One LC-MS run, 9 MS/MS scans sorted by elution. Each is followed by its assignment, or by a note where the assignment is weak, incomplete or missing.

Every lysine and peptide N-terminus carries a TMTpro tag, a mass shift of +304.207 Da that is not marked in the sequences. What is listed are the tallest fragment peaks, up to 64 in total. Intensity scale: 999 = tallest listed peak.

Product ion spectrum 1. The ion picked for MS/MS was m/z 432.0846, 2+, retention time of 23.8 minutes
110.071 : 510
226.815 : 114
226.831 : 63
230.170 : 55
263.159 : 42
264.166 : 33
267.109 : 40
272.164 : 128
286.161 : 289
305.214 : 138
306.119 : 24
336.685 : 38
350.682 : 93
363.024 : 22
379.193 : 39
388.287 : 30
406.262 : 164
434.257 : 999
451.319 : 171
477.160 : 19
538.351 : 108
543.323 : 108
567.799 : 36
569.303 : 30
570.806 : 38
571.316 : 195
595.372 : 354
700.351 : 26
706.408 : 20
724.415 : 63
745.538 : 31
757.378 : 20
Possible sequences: no reliable match

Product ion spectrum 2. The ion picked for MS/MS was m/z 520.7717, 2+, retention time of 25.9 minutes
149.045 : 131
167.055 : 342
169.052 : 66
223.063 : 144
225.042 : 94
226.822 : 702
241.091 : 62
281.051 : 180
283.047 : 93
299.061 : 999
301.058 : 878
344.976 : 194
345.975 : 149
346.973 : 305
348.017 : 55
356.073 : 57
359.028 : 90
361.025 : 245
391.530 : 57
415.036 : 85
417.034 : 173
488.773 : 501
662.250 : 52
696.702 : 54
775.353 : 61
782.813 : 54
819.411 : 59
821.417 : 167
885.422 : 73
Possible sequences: none found

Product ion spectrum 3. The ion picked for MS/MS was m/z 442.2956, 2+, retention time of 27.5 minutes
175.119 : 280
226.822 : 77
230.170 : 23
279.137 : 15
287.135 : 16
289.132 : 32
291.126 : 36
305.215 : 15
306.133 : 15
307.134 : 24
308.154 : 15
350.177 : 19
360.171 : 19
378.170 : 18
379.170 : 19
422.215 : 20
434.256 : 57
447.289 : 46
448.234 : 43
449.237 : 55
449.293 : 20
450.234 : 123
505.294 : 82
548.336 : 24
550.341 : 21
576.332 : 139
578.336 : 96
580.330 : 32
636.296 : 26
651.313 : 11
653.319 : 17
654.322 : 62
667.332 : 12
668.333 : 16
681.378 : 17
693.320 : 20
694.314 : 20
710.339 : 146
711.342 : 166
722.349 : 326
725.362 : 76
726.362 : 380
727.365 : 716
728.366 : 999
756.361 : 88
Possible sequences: none found

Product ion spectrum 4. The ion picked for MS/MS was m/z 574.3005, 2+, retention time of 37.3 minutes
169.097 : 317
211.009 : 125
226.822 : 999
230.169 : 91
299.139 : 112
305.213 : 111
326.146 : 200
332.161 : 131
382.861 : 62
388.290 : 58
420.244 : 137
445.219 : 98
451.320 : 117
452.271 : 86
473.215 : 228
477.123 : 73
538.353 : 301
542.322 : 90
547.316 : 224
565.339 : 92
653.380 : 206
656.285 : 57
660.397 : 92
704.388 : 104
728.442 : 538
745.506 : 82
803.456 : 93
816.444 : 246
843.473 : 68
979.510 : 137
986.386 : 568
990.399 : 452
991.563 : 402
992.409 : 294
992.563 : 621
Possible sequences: unknown

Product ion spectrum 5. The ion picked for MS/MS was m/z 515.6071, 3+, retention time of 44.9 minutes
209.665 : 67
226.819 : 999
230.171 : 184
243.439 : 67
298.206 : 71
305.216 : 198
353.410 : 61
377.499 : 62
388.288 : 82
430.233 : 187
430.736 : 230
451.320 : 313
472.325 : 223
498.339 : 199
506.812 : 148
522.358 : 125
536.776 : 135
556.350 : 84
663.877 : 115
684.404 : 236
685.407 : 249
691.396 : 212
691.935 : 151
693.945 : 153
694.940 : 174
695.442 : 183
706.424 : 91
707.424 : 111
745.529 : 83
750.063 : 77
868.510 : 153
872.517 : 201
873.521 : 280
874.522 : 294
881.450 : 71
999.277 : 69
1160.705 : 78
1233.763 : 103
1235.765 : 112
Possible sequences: no confident match

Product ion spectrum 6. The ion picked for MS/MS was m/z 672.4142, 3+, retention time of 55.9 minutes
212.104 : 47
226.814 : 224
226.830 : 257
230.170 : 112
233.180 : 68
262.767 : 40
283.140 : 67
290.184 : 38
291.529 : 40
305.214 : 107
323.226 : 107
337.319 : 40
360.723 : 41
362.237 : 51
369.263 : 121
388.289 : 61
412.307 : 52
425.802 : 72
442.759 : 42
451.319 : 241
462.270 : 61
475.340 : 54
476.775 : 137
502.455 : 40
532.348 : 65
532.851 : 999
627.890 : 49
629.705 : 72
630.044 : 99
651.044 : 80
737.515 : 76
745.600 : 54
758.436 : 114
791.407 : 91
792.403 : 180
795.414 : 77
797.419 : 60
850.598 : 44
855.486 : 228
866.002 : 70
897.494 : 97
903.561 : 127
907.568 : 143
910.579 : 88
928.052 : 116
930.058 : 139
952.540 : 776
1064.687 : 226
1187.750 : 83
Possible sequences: unassigned

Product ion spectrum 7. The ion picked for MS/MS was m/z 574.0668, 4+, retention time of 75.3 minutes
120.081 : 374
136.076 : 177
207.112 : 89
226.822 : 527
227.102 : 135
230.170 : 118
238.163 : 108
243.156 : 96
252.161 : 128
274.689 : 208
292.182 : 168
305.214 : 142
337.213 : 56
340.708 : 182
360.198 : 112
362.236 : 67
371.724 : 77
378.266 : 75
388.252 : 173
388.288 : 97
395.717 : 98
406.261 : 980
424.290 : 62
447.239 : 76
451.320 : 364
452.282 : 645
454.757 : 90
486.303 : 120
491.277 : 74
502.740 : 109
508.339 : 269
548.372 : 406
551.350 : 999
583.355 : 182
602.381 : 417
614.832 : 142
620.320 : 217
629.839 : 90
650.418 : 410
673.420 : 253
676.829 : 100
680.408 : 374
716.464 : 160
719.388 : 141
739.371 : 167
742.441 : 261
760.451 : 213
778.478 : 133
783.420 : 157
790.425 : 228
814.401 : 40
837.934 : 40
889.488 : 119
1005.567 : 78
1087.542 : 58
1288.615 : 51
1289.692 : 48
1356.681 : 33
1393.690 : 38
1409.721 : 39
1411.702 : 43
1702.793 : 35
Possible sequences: unknown

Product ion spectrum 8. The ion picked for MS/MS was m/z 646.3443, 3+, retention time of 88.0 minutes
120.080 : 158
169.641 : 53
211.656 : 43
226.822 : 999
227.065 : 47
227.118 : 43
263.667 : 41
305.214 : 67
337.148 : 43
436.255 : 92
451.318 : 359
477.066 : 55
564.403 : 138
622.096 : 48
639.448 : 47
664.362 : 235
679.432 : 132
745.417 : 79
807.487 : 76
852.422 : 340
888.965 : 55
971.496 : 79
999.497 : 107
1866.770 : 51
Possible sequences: {"MLDMGFMQDIK": "99%"}
Modified residues: only the fixed ones
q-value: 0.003
Order taken from the database: L2-D3, M4-G5
Peaks accounted for: 120.080 imm. F, 305.214 cleaved tag, 436.255 b_1+, 451.318 y_1+, 564.403 y_2+, 664.362 b_3+, 679.432 y_3+, 807.487 y_4+, 852.422 b_5+, 971.496 a_6+, 999.497 b_6+

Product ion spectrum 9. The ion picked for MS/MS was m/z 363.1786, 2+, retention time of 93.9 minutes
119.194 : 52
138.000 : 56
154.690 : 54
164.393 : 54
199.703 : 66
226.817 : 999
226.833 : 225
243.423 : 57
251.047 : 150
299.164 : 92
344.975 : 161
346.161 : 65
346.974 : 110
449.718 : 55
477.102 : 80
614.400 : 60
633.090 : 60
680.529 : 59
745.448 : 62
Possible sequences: none found

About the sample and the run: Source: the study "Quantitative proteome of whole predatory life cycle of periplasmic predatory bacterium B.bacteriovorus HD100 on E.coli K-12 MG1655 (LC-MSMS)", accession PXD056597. Biological source: Bdellovibrio bacteriovorus HD100. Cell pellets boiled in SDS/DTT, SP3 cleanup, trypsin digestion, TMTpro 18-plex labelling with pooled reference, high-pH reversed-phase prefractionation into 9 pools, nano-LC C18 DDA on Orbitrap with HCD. Sample details: strain: HD100 and K-12 MG1655; material: cell pellet; genotype: wild type; medium: Ca/HEPES buffer. Enzyme: trypsin. The instrument used was Orbitrap Fusion Lumos.